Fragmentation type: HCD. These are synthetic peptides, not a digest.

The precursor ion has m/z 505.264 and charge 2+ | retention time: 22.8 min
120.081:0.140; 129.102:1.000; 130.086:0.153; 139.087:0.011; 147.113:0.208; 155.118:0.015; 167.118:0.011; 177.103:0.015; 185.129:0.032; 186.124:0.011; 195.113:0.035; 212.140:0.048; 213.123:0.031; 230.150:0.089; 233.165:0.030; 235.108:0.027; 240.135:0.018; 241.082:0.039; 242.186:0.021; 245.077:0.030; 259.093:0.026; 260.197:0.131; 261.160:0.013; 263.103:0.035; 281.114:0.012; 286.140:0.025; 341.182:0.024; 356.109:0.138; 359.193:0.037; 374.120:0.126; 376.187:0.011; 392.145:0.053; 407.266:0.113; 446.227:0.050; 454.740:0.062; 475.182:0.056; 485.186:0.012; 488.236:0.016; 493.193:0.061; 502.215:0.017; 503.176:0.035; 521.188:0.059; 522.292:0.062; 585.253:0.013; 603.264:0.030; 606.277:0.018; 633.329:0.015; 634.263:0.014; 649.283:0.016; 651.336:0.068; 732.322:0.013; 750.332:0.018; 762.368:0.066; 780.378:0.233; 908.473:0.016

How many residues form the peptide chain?
A total of 8 residues.

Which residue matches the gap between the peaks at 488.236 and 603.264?
Measured gap 115.028 versus residue mass 115.027: a match to aspartate (D).

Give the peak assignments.
- Imm-F, 120.081
- y(1)-H2O, 129.102
- y(1)-NH3, 130.086
- y(1), 147.113
- b(2)-H2O, 212.140
- b(2)-NH3, 213.123
- b(2), 230.150
- int(FL-CO), 233.165
- int(DF-CO), 235.108
- int(EE-H2O), 241.082
- y(2)-H2O, 242.186
- int(ED), 245.077
- int(EE), 259.093
- y(2), 260.197
- int(FL), 261.160
- int(DF), 263.103
- b(3)-H2O, 341.182
- int(EED-H2O), 356.109
- b(3), 359.193
- int(EED), 374.120
- int(DFL), 376.187
- int(EDF), 392.145
- y(3), 407.266
- y(7)-NH3²⁺, 446.227
- y(7)²⁺, 454.740
- b(4), 488.236
- int(KEED), 502.215
- int(EEDF), 521.188
- y(4), 522.292
- b(5)-H2O, 585.253
- b(5), 603.264
- y(5)-H2O, 633.329
- y(5), 651.336
- b(6)-H2O, 732.322
- b(6), 750.332
- y(6)-H2O, 762.368
- y(6), 780.378
- y(7), 908.473

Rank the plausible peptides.
TKEEDFLK
Conf.: 0.99

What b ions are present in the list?
b2, b3, b4, b5 and b6.

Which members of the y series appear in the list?
y1, y2, y3, y4, y5, y6 and y7.